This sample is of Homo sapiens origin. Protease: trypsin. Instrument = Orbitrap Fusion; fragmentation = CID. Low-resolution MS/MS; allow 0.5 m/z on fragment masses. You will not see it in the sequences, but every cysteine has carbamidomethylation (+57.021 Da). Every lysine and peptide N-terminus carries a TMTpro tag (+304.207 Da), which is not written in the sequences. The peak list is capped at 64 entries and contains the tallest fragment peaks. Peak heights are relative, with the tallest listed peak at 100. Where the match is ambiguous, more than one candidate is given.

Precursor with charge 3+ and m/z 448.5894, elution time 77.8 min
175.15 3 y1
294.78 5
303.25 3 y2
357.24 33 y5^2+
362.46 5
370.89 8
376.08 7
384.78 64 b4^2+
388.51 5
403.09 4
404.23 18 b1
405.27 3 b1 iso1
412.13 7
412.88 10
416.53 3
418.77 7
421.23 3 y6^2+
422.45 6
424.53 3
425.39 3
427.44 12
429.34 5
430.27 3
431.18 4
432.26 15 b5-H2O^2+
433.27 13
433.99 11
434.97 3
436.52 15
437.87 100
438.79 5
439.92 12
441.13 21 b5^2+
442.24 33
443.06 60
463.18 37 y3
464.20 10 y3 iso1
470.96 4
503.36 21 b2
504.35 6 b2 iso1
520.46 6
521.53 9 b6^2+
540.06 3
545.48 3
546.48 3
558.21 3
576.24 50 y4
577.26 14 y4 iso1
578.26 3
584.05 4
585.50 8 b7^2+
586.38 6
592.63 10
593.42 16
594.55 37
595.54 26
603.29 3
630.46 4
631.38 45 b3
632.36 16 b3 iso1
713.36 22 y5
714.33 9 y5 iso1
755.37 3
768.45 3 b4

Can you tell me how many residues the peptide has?
The peptide has 8 residues.

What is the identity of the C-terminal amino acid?
R, arginine.

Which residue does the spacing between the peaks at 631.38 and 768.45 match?
The gap comes to 137.07. The residue that fits is histidine (H), residue mass 137.06.

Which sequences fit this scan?
#1 VVQHLCQR	secure

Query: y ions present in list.
y1, y2, y3, y4, y5 and y6.

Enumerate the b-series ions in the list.
b1, b2, b3, b4, b5, b6 and b7.

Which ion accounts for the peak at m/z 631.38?
The signal at m/z 631.38 corresponds to b3, namely the first 3 residues (VVQ), charge 1+.

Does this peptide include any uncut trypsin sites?
The peptide contains none.